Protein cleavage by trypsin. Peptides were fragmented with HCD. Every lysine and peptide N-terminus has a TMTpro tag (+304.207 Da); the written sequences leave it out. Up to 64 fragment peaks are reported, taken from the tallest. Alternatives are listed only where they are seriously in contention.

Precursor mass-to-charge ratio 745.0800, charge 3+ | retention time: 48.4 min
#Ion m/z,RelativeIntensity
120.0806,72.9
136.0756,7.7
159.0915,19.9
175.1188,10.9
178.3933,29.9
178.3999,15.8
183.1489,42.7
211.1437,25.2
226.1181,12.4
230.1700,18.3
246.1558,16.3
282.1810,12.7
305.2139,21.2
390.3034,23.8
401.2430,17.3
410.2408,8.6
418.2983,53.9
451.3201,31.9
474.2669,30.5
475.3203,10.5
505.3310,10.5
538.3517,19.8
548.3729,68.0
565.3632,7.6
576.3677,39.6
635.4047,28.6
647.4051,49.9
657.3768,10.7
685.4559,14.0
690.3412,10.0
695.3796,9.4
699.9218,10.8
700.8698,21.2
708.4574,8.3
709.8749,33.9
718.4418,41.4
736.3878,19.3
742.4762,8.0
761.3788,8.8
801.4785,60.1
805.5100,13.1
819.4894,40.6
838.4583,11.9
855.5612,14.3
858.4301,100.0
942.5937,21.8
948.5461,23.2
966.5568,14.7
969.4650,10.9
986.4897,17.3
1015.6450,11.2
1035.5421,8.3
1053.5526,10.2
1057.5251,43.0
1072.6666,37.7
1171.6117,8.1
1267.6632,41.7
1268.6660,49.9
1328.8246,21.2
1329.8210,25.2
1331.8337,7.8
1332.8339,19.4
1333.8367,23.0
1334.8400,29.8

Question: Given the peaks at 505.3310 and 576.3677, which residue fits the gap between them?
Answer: The residue mass of alanine (A) is 71.0371, which matches the gap of 71.0367.

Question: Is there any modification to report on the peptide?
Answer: No.

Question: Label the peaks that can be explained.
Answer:
* 175.12 = y(1)
* 246.16 = y(2)
* 474.27 = y(4)
* 690.34 = y(6)
* 761.38 = y(7)
* 858.43 = y(8)
* 986.49 = y(9)
* 1057.53 = y(10)
* 1267.66 = y(12)
* 418.30 = b(1)
* 505.33 = b(2)
* 576.37 = b(3)
* 647.41 = b(4)
* 718.44 = b(5)
* 819.49 = b(6)
* 966.56 = b(7)
* 969.47 = y(9)-NH3
* 801.48 = b(6)-H2O
* 948.55 = b(7)-H2O
* 390.30 = a(1)
* 548.37 = a(3)
* 183.15 = int PI-CO
* 211.14 = int PI
* 226.12 = int QP
* 282.18 = int PIA
* 410.24 = int PIAQ
* 120.08 = Imm-F
* 305.21 = tag ion
* 1268.67 = y(12) M+1

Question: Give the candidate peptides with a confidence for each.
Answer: LSAAATFPIAQPATDVEAR (confidence 0.99)